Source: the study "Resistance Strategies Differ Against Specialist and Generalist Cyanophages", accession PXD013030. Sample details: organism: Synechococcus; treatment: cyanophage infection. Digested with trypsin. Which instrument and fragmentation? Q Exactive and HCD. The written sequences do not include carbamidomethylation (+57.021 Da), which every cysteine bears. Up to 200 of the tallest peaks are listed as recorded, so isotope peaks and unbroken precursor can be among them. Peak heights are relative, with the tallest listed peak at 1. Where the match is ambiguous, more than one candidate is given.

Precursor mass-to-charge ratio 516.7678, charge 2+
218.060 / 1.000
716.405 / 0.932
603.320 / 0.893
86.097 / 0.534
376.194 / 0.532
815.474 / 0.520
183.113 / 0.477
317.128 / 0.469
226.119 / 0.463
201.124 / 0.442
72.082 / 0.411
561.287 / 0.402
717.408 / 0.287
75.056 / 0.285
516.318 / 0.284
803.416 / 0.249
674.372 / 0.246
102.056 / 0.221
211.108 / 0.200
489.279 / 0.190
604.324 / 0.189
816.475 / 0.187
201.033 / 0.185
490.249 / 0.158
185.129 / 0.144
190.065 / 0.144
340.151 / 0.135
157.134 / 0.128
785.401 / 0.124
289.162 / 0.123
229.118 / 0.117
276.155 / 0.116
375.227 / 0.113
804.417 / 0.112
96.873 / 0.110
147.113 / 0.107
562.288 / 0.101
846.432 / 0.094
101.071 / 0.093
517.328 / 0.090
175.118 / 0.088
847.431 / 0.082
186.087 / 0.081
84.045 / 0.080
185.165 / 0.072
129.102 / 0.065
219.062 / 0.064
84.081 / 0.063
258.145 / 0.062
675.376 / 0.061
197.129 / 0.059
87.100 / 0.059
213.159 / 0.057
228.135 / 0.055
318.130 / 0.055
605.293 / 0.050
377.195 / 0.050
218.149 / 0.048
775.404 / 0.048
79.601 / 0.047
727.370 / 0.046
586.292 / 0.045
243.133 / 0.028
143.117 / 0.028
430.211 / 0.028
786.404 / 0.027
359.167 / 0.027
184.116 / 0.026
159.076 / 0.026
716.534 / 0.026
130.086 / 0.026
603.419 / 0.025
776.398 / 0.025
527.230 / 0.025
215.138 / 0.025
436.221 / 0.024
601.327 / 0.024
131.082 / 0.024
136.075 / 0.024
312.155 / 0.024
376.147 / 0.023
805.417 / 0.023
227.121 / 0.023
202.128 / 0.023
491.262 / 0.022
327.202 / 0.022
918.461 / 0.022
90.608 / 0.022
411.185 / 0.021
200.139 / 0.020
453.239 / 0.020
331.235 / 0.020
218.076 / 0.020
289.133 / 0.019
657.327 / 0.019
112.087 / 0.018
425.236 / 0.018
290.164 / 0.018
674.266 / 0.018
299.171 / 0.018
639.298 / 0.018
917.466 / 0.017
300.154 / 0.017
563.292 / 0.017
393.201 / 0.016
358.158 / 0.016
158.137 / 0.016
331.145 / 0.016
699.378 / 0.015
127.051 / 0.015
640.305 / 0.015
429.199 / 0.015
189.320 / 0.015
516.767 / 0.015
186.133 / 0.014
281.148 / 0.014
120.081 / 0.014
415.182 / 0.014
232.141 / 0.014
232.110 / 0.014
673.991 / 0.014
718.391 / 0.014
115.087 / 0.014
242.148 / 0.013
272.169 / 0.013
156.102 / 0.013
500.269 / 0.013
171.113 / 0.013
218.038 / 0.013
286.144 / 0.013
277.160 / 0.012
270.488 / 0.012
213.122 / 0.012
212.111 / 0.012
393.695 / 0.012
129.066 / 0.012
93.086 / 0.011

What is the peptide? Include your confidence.
1. GCVINISGGR - 0.99

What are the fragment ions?
m/z 218.060: b2
m/z 716.405: y7
m/z 603.320: y6
m/z 86.097: imm L/I
m/z 376.194: y4
m/z 815.474: y8
m/z 183.113: int. IS-H2O
m/z 317.128: b3
m/z 201.124: int. IS
m/z 72.082: imm V
m/z 717.408: y7 iso1
m/z 489.279: y5
m/z 604.324: y6 iso1
m/z 816.475: y8 iso1
m/z 190.065: a2
m/z 289.162: y3
m/z 175.118: y1
m/z 185.165: int. VI-CO
m/z 219.062: b2 iso1
m/z 258.145: int. ISG
m/z 87.100: imm L/I iso1
m/z 213.159: int. VI
m/z 228.135: int. IN
m/z 318.130: b3 iso1
m/z 377.195: y4 iso1
m/z 586.292: y6-NH3
m/z 430.211: b4
m/z 359.167: y4-NH3
m/z 184.116: int. IS-H2O iso1
m/z 527.230: b5-NH3
m/z 202.128: int. IS iso1
m/z 327.202: int. VIN
m/z 200.139: int. IN-CO
m/z 289.133: a3
m/z 112.087: imm R-NH3
m/z 290.164: y3 iso1
m/z 699.378: y7-NH3
m/z 516.767: precursor 2+
m/z 232.141: y2

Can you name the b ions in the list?
b2, b3 and b4.

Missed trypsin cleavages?
Zero.

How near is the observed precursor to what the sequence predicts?
With a calculated m/z of 516.7664, the error comes to +2.7 ppm.